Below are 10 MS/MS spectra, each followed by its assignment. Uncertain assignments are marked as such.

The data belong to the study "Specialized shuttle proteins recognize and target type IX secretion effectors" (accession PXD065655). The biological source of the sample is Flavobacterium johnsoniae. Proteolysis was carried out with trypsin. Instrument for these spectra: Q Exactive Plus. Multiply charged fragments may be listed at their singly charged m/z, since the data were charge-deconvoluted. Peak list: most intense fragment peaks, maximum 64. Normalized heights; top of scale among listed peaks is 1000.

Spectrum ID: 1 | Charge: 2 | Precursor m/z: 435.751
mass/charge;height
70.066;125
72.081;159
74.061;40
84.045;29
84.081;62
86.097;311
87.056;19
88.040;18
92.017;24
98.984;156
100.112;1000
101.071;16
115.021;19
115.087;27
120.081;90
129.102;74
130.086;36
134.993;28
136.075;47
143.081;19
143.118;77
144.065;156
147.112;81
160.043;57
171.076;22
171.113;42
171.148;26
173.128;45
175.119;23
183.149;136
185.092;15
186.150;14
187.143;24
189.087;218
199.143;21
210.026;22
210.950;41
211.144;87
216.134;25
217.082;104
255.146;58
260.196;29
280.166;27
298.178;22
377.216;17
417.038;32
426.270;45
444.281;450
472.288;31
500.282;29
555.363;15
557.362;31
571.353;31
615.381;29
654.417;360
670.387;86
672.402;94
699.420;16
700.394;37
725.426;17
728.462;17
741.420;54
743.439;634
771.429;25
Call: DTPIPSIK [almost certain, 99%]
Observed mass: 869.487 Da
Peak identities: 70.066 is imm P, 74.061 is imm T, 84.081 is imm K-NH3, 86.097 is imm L/I, 88.040 is a1, 129.102 is y1-H2O, 130.086 is y1-NH3, 147.112 is y1, 189.087 is a2, 217.082 is b2, 260.196 is y2, 280.166 is int. IPS-H2O, 298.178 is int. IPS, 426.270 is y4-H2O, 444.281 is y4, 557.362 is y5, 654.417 is y6

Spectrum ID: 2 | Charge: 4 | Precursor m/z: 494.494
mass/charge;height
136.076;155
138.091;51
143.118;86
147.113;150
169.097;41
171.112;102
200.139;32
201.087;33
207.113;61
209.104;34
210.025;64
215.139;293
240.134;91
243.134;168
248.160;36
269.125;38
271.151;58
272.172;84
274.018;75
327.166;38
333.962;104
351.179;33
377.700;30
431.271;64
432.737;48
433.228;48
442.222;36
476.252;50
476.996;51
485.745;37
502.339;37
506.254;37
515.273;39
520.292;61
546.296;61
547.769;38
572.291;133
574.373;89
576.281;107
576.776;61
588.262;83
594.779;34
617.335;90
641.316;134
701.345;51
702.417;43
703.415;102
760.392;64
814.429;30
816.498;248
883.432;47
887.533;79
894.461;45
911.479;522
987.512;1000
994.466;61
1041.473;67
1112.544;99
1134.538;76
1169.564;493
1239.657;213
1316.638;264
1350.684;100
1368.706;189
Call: NRPFGSFGTQEHADAGRK [almost certain, 99%]
Observed mass: 1973.947 Da
Peak identities: 147.113 is y1, 271.151 is b2, 351.179 is b3-NH3, 377.700 is y7++, 431.271 is y4, 442.222 is y8++, 506.254 is y9++, 515.273 is b4, 546.296 is y5, 547.769 is y10-H2O++, 572.291 is b5, 576.281 is y11-H2O++, 576.776 is y11-NH3++, 617.335 is y6, 641.316 is b6-H2O, 883.432 is y8, 994.466 is y9-NH3, 1112.544 is y10, 1169.564 is y11, 1316.638 is y12

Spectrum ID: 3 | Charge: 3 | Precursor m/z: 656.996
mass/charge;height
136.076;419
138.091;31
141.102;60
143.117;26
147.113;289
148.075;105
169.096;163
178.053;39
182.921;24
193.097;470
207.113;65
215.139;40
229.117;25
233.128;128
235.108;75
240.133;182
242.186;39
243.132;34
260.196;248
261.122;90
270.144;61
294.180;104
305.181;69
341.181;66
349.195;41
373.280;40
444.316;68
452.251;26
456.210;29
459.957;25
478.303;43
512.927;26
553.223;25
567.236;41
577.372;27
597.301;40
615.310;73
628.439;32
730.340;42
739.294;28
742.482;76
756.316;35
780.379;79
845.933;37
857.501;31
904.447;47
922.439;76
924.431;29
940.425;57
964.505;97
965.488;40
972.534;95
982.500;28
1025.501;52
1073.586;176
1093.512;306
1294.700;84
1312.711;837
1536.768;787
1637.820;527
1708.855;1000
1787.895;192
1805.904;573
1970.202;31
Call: YPATPERPVVEDYFGTK [almost certain, 99%]
Observed mass: 1967.966 Da
Peak identities: 136.076 is imm Y, 141.102 is int. PA-CO, 147.113 is y1, 169.096 is int. PA, 229.117 is int. VE, 233.128 is a2, 261.122 is b2, 270.144 is int. PAT, 305.181 is y3, 452.251 is y4, 597.301 is y5-H2O, 615.310 is y5, 730.340 is y6, 1536.768 is y13, 1637.820 is y14, 1708.855 is y15, 1787.895 is y16-H2O, 1805.904 is y16

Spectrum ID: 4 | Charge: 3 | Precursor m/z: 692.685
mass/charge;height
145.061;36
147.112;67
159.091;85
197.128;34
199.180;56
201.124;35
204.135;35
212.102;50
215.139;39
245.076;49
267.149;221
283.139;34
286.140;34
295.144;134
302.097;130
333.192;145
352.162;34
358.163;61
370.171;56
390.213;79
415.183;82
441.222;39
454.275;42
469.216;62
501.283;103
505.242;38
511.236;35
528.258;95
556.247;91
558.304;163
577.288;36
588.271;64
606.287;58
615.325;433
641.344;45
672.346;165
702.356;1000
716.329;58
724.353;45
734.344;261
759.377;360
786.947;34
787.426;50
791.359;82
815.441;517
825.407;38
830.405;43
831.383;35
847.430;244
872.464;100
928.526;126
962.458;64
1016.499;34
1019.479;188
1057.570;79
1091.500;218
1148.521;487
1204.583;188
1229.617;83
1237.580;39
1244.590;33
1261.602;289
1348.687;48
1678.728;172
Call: EVNIVM[+15.9949]LSTSSDPENIRR [less likely, 25%]
Observed mass: 2075.033 Da
Peak identities: 201.124 is a2, 528.258 is y9-H2O++, 702.356 is b6, 815.441 is b7, 1244.590 is y11-NH3, 1261.602 is y11

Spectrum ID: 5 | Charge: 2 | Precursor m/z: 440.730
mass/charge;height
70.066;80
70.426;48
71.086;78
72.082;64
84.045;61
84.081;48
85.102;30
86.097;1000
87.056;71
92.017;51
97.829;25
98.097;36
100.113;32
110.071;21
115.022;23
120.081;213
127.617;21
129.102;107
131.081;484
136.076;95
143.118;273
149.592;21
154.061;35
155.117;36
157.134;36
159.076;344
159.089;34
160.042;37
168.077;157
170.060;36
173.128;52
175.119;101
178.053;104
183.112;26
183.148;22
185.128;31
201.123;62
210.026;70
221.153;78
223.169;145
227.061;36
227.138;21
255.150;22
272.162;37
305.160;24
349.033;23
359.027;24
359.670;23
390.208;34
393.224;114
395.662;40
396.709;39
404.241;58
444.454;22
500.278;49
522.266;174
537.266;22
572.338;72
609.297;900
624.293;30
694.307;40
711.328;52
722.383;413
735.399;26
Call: SALSEAFR [more likely than not, 70%]
Observed mass: 879.445 Da
Peak identities: 84.045 is imm E-H2O, 86.097 is imm L/I, 120.081 is imm F, 131.081 is a2, 157.134 is int. AL-CO, 159.076 is b2, 173.128 is int. LS-CO, 175.119 is y1, 183.112 is int. LS-H2O, 185.128 is int. AL, 201.123 is int. LS, 272.162 is b3, 305.160 is y2-NH3, 393.224 is y3, 522.266 is y4, 609.297 is y5, 722.383 is y6

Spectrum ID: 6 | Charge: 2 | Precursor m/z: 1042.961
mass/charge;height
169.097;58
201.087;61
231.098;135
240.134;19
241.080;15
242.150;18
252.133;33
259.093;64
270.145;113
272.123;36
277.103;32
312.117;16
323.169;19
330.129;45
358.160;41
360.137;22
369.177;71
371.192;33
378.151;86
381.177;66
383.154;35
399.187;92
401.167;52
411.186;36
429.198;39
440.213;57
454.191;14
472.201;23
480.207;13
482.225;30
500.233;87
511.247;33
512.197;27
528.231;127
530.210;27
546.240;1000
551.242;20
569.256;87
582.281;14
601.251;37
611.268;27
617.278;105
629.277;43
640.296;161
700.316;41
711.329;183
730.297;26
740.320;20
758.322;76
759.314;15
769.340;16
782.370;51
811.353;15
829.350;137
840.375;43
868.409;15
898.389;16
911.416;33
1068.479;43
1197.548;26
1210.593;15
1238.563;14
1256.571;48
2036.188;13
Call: EVEAAEEAPAAEAEAAPATEE [almost certain, 99%]
Observed mass: 2083.907 Da
Peak identities: 169.097 is int. AP, 201.087 is int. EA, 231.098 is int. TE, 240.134 is int. APA, 252.133 is int. PAT-H2O, 259.093 is y2-H2O, 270.145 is int. PAT, 272.123 is int. EAA, 277.103 is y2, 312.117 is int. AEE-H2O, 330.129 is int. AEE, 358.160 is b3, 360.137 is y3-H2O, 369.177 is int. EAPA, 371.192 is int. VEAA, 378.151 is y3, 399.187 is int. PATE, 401.167 is int. EAAE, 411.186 is b4-H2O, 429.198 is b4, 440.213 is int. PAAEA, 482.225 is b5-H2O, 500.233 is b5, 528.231 is y5-H2O, 546.240 is y5, 569.256 is int. PAAEAE, 611.268 is b6-H2O, 617.278 is y6, 629.277 is b6, 740.320 is b7-H2O, 758.322 is b7, 811.353 is b8-H2O, 829.350 is b8, 1068.479 is b11, 1238.563 is y13-H2O, 1256.571 is y13

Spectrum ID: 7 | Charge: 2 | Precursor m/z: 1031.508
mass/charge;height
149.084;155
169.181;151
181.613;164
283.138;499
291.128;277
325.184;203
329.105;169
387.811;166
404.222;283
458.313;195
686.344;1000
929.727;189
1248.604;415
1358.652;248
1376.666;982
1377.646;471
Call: SNLENKNTDTEGINGSQIK [about even, 40%]
Observed mass: 2061.001 Da
Peak identities: 686.344 is b6, 1358.652 is y13-H2O, 1376.666 is y13

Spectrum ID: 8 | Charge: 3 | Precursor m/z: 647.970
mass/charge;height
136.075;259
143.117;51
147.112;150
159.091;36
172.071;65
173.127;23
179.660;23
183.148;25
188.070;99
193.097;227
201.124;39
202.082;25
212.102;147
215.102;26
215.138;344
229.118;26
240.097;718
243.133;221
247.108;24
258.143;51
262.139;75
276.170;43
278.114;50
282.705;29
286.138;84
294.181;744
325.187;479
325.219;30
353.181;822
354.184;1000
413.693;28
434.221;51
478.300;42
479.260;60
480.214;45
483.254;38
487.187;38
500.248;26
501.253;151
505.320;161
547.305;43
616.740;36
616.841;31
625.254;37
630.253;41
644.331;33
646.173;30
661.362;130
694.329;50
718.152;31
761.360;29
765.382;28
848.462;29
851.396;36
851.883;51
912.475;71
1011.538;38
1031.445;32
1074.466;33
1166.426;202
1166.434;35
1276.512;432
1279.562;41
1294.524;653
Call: no reliable match
Observed mass: 1940.888 Da

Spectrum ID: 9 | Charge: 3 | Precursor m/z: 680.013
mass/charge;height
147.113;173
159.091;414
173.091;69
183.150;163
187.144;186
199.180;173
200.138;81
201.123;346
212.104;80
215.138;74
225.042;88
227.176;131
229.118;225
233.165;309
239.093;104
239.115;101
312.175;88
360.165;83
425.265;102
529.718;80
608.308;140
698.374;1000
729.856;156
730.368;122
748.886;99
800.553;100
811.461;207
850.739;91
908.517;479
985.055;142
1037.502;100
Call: DLIEEKGDETPISWLHR [highly likely, 90%]
Observed mass: 2037.017 Da
Peak identities: 159.091 is imm W, 199.180 is int. LI-CO, 201.123 is a2, 227.176 is int. LI, 229.118 is b2, 312.175 is y2, 425.265 is y3, 698.374 is y5, 811.461 is y6, 908.517 is y7

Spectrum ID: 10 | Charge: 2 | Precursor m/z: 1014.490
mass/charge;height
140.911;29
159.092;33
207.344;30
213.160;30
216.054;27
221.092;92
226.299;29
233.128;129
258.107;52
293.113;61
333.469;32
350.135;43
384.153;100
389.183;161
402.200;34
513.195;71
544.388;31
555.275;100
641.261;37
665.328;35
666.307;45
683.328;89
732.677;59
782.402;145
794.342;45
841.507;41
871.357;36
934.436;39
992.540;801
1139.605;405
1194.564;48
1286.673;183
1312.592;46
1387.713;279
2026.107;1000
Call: YGYEQTFFPIVQGSTYK [almost certain, 99%]
Observed mass: 2026.965 Da
Peak identities: 213.160 is int. IV, 221.092 is b2, 258.107 is int. EQ, 293.113 is int. YE, 350.135 is int. GYE, 384.153 is b3, 513.195 is b4, 555.275 is y5, 641.261 is b5, 665.328 is y6-H2O, 666.307 is y6-NH3, 683.328 is y6, 782.402 is y7, 871.357 is b7-H2O, 992.540 is y9, 1139.605 is y10, 1286.673 is y11, 1387.713 is y12